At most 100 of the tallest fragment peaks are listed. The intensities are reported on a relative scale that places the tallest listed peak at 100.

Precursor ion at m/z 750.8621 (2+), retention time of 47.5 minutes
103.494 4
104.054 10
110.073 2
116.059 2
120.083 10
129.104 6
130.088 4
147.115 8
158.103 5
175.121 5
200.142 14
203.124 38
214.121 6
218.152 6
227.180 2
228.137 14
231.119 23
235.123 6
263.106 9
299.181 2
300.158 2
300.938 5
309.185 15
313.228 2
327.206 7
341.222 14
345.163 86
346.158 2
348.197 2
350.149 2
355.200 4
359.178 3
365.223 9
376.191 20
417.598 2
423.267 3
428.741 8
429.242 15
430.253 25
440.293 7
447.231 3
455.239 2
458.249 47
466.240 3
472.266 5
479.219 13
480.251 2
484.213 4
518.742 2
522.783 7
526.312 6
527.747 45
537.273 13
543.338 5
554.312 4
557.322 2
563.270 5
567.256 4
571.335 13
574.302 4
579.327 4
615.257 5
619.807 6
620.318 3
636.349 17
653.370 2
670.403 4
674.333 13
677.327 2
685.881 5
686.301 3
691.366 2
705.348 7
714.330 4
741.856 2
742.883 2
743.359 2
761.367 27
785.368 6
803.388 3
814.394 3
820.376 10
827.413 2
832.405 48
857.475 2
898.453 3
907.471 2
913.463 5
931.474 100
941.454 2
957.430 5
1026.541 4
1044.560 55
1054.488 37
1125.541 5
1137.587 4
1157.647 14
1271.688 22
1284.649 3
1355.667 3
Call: FDLAPHDMGENVR
Probability: 99%
Runners-up: none close
Calculated mass: 1499.6827 Da
Precursor mass error: +17.9 ppm
Explained intensity: 19%
Bond coverage: 9 of 12
Observed mass: 1499.710 Da
Cleavage: one end was not made by the enzyme
Order not fixed by the main ion series: G9-V12
Peak labels: 527.747 (y9^2), 1054.488 (y9), 376.191 (b3), 479.219 (y8^2), 120.083 (immonium F), 820.376 (y7), 104.054 (immonium M), 263.106 (b2), 705.348 (y6), 619.807 (y11^2), 175.121 (y1), 957.430 (y8), 563.270 (y10^2), 574.302 (y5), 447.231 (b4), 677.327 (y12^2), 518.742 (y9-H2O^2), 110.073 (immonium H), 741.856 (precursor-H2O^2), 348.197 (a3)

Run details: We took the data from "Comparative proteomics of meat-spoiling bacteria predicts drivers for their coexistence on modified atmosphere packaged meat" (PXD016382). Conditions of this sample: material: bacterial cells; medium: meat simulation medium; time: exponential growth phase. Proteins were proteolysed with trypsin. The fragmentation method was HCD, and the measurements were made on Q Exactive HF-X.